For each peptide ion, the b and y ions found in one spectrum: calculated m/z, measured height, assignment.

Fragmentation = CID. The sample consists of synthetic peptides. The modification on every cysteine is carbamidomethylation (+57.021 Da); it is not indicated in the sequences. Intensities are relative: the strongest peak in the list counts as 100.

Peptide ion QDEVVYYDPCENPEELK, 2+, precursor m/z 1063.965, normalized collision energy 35
373.135 | 4 <b3>
472.204 | 7 <b4>
571.272 | 9 <b5>
615.335 | 15 <y5>
729.378 | 14 <y6>
734.336 | 10 <b6>
778.832 | 2 <y12(2+)>
828.367 | 3 <y13(2+)>
858.420 | 3 <y7>
897.399 | 17 <b7>
942.422 | 2 <y15(2+)>
999.935 | 2 <y16(2+)>
1012.426 | 34 <b8>
1018.451 | 4 <y8>
1115.504 | 100 <y9>
1230.531 | 87 <y10>
1269.509 | 1 <b10>
1393.594 | 60 <y11>
1398.552 | 6 <b11>
1512.595 | 9 <b12>
1556.657 | 80 <y12>
1655.726 | 24 <y13>
1738.690 | 1 <b14>
1754.794 | 3 <y14>
1867.733 | 2 <b15>
1980.817 | 2 <b16>

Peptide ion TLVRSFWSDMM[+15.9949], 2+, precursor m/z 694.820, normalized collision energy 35
215.139 | 3 <b2>
279.174 | 2 <b5(2+)>
297.094 | 21 <y2>
314.207 | 3 <b3>
412.121 | 12 <y3>
445.748 | 5 <b7(2+)>
470.309 | 21 <b4>
489.264 | 4 <b8(2+)>
499.153 | 49 <y4>
538.220 | 2 <y8(2+)>
546.777 | 9 <b9(2+)>
557.341 | 10 <b5>
587.755 | 67 <y9(2+)>
612.298 | 9 <b10(2+)>
644.297 | 2 <y10(2+)>
685.232 | 55 <y5>
704.409 | 37 <b6>
832.300 | 7 <y6>
890.488 | 100 <b7>
919.332 | 15 <y7>
977.520 | 30 <b8>
1075.434 | 11 <y8>
1092.547 | 30 <b9>
1174.502 | 17 <y9>
1223.588 | 56 <b10>

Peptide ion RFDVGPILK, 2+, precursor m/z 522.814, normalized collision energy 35
260.197 | 22 <y2>
304.177 | 2 <b2>
336.677 | 11 <b6(2+)>
373.281 | 1 <y3>
393.219 | 2 <b7(2+)>
419.204 | 62 <b3>
470.334 | 5 <y4>
518.272 | 2 <b4>
575.294 | 35 <b5>
626.424 | 54 <y6>
672.346 | 2 <b6>
741.451 | 4 <y7>
785.430 | 100 <b7>
888.519 | 6 <y8>
898.515 | 72 <b8>

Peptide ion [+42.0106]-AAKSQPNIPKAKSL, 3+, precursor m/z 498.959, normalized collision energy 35
185.092 | 2 <b2>
200.613 | 7 <b4(2+)>
219.134 | 6 <y2>
264.642 | 1 <b5(2+)>
313.187 | 11 <b3>
322.211 | 35 <y6(2+)>
347.229 | 14 <y3>
370.190 | 28 <b7(2+)>
378.753 | 3 <y7(2+)>
400.219 | 4 <b4>
418.266 | 11 <y4>
426.732 | 19 <b8(2+)>
435.774 | 2 <y8(2+)>
475.259 | 5 <b9(2+)>
484.300 | 32 <y9(2+)>
528.278 | 29 <b5>
539.306 | 5 <b10(2+)>
546.361 | 8 <y5>
548.330 | 3 <y10(2+)>
574.825 | 5 <b11(2+)>
591.846 | 26 <y11(2+)>
625.330 | 11 <b6>
638.872 | 66 <b12(2+)>
643.414 | 100 <y6>
655.893 | 10 <y12(2+)>
682.388 | 10 <b13(2+)>
691.412 | 34 <y13(2+)>
739.373 | 34 <b7>
756.498 | 5 <y7>
852.457 | 11 <b8>
949.510 | 1 <b9>
967.594 | 4 <y9>

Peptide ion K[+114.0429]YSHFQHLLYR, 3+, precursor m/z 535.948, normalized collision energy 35
175.119 | 8 <y1>
226.137 | 3 <y3(2+)>
247.124 | 1 <b3(2+)>
282.679 | 1 <y4(2+)>
315.653 | 2 <b4(2+)>
338.182 | 13 <y2>
351.208 | 28 <y5(2+)>
389.188 | 10 <b5(2+)>
406.208 | 28 <b2>
415.238 | 5 <y6(2+)>
451.266 | 70 <y3>
453.217 | 30 <b6(2+)>
488.772 | 32 <y7(2+)>
493.241 | 29 <b3>
521.746 | 55 <b7(2+)>
557.301 | 20 <y8(2+)>
564.350 | 76 <y4>
578.288 | 31 <b8(2+)>
600.817 | 100 <y9(2+)>
630.299 | 17 <b4>
634.830 | 19 <b9(2+)>
682.349 | 36 <y10(2+)>
701.409 | 45 <y5>
716.362 | 10 <b10(2+)>
777.368 | 7 <b5>
829.468 | 11 <y6>
905.426 | 10 <b6>
976.536 | 9 <y7>

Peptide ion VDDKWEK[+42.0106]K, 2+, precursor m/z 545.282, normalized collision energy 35
215.103 | 2 <b2>
317.218 | 32 <y2>
322.656 | 2 <b5(2+)>
330.130 | 4 <b3>
380.721 | 9 <y5(2+)>
438.235 | 100 <y6(2+)>
446.261 | 7 <y3>
458.225 | 3 <b4>
495.748 | 21 <y7(2+)>
632.340 | 32 <y4>
644.304 | 4 <b5>
760.435 | 7 <y5>
773.346 | 21 <b6>
875.462 | 8 <y6>
943.452 | 12 <b7>
990.489 | 3 <y7>

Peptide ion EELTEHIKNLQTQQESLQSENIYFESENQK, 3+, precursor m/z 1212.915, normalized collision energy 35
372.177 | 2 <b3>
389.214 | 4 <y3>
441.204 | 2 <y7(2+)>
473.224 | 1 <b4>
518.257 | 5 <y4>
579.277 | 1 <y9(2+)>
602.267 | 2 <b5>
605.289 | 28 <y5>
668.349 | 2 <b11(2+)>
700.820 | 4 <y11(2+)>
718.873 | 5 <b12(2+)>
734.332 | 30 <y6>
739.326 | 13 <b6>
744.336 | 1 <y12(2+)>
782.902 | 4 <b13(2+)>
808.365 | 5 <y13(2+)>
846.931 | 10 <b14(2+)>
852.410 | 23 <b7>
864.907 | 6 <y14(2+)>
881.400 | 59 <y7>
908.423 | 4 <y15(2+)>
911.453 | 16 <b15(2+)>
954.969 | 14 <b16(2+)>
972.945 | 5 <y16(2+)>
980.505 | 12 <b8>
1011.511 | 30 <b17(2+)>
1036.974 | 3 <y17(2+)>
1044.463 | 100 <y8>
1075.540 | 64 <b18(2+)>
1094.548 | 6 <b9>
1101.003 | 9 <y18(2+)>
1119.056 | 6 <b19(2+)>
1151.527 | 14 <y19(2+)>
1157.547 | 23 <y9>
1183.577 | 31 <b20(2+)>
1240.599 | 20 <b21(2+)>
1271.590 | 42 <y10>
1272.098 | 42 <y21(2+)>
1297.141 | 66 <b22(2+)>
1329.120 | 4 <y22(2+)>
1335.690 | 20 <b11>
1378.672 | 30 <b23(2+)>
1393.167 | 23 <y23(2+)>
1400.633 | 22 <y11>
1436.738 | 10 <b12>
1449.709 | 9 <y24(2+)>
1452.207 | 6 <b24(2+)>
1487.665 | 55 <y12>
1516.728 | 32 <b25(2+)>
1518.239 | 30 <y25(2+)>
1560.244 | 5 <b26(2+)>
1564.797 | 7 <b13>
1582.760 | 6 <y26(2+)>
1615.724 | 29 <y13>
1624.765 | 10 <b27(2+)>
1633.284 | 2 <y27(2+)>
1681.787 | 7 <b28(2+)>
1689.826 | 2 <y28(2+)>
1692.855 | 3 <b14>
1728.807 | 10 <y14>
1745.816 | 9 <b29(2+)>
1815.840 | 16 <y15>
1821.898 | 4 <b15>
1908.930 | 2 <b16>
1944.882 | 5 <y16>